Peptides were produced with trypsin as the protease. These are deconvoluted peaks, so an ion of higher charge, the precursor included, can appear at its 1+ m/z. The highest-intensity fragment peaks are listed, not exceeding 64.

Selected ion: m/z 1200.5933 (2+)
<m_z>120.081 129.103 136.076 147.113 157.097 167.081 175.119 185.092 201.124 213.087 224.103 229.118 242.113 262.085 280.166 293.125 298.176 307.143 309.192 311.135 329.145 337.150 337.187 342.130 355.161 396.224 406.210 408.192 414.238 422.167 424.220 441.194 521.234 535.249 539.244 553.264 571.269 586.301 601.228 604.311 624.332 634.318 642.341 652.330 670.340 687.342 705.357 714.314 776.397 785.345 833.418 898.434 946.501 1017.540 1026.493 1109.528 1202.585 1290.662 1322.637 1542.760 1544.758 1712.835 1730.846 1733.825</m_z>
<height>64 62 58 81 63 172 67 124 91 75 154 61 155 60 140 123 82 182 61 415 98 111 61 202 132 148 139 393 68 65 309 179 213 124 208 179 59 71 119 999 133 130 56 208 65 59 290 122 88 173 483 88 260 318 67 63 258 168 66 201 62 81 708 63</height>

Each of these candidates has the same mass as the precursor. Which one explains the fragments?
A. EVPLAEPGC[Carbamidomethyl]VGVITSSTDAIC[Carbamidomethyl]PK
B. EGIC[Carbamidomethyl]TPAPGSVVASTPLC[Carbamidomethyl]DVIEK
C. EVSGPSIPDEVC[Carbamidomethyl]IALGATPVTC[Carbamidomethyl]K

Answer: C
Matches among the b and y ions: 3 for A, 1 for B and 13 for C.

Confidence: 99%
Labelled peaks: y1 147.11, y2 307.14, y3 408.19, y5 604.31, y6 705.36, y7 776.40, y8 833.42, y9 946.50, y10 1017.54, y12 1290.66, y16 1730.85, b2 229.12, b7 670.34, y1-H2O 129.10, y5-H2O 586.30, y6-H2O 687.34, y16-H2O 1712.84, b4-H2O 355.16, b6-H2O 539.24, b7-H2O 652.33, a2 201.12, a7 642.34, internal PS-CO 157.10, internal PS-H2O 167.08, internal PS 185.09, internal PD 213.09, internal SGP-H2O 224.10, internal SGP 242.11, internal TC[Carbamidomethyl] 262.09, internal PSI-H2O 280.17, internal PSI 298.18, internal SGPS 329.15, internal PDE 342.13, internal PDEVC[Carbamidomethyl] 601.23, internal PDEVC[Carbamidomethyl]I 714.31